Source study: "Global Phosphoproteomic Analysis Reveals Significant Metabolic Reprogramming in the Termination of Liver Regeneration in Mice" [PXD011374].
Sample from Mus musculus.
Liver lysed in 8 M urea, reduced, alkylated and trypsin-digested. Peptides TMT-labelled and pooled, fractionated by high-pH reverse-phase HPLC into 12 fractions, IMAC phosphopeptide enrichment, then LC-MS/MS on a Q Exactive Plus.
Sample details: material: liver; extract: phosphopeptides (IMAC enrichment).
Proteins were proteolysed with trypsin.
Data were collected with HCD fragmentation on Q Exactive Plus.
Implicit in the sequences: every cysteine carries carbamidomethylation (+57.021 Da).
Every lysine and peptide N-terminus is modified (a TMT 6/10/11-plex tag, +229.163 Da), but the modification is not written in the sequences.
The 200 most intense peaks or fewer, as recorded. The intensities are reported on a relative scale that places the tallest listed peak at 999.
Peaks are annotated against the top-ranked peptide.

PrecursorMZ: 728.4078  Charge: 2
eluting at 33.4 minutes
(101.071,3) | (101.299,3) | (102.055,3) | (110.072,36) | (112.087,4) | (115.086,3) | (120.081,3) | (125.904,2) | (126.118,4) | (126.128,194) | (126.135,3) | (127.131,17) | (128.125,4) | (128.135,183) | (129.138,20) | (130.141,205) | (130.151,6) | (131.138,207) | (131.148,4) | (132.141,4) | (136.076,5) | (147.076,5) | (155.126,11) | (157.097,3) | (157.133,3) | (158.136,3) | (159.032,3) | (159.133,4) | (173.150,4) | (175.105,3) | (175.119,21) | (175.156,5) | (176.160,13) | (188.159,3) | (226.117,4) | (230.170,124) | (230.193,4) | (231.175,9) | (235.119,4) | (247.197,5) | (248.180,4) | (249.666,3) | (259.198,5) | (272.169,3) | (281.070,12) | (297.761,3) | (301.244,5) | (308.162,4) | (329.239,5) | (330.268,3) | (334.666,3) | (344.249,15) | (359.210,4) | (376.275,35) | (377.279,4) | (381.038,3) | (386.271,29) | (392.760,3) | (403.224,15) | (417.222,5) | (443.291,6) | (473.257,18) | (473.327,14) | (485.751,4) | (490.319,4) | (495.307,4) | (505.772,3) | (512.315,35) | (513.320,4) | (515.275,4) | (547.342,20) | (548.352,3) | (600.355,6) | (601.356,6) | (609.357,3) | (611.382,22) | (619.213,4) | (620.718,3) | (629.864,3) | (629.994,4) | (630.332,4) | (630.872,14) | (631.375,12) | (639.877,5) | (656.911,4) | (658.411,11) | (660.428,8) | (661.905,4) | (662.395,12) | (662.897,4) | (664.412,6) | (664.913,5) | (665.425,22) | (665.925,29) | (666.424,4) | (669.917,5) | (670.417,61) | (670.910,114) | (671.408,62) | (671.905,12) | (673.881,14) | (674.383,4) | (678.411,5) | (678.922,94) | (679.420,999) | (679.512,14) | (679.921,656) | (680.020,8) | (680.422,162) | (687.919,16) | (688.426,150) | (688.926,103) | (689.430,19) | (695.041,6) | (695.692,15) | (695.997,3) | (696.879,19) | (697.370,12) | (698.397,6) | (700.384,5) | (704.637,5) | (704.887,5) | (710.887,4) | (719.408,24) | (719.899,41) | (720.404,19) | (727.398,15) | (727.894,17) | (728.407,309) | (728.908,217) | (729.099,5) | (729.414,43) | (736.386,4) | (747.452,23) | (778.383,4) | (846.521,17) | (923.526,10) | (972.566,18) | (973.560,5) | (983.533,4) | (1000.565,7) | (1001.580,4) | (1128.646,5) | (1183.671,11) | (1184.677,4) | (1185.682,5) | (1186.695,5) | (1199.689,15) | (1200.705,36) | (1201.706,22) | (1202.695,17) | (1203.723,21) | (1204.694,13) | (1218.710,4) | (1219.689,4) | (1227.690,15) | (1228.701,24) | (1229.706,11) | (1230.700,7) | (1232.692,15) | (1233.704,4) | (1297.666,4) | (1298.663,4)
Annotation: 376.275 = y_1 | 490.319 = y_2 | 547.342 = y_3 | 660.428 = y_4 | 747.452 = y_5 | 846.521 = y_6 | 386.271 = b_1 | 443.291 = b_2 | 972.566 = y_8-H3PO4 | 512.315 = b_3-H3PO4 | 611.382 = b_4-H3PO4 | 778.383 = b_5-H2O | 679.420 = p-H3PO4++ | 719.408 = p-H2O++ | 719.899 = p-NH3++ | 728.407 = p++ | 112.087 = immonium R-NH3 | 230.170 = cleaved tag | 126.118 = reporter ion | 126.128 = reporter ion | 126.135 = reporter ion | 127.131 = reporter ion | 128.125 = reporter ion | 128.135 = reporter ion | 129.138 = reporter ion | 130.141 = reporter ion | 131.138 = reporter ion | 131.148 = reporter ion | 132.141 = reporter ion isotope | 231.175 = cleaved tag isotope | 377.279 = y_1 isotope | 513.320 = b_3-H3PO4 isotope | 679.921 = p-H3PO4++ isotope | 680.422 = p-H3PO4++ 2nd isotope | 720.404 = p-NH3++ isotope | 728.908 = p++ isotope | 729.414 = p++ 2nd isotope
Candidate peptides:
1. RGS[Phospho]VSLGNK (confident)
Mods: phosphorylation on S3; Theoretical neutral mass: 1454.8012 Da; Explained intensity: 70%; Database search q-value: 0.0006; Protein match: Sorbitol dehydrogenase (Sord, Q64442); Location: 167-175; Species: Mus musculus; Order not fixed by the main ion series: none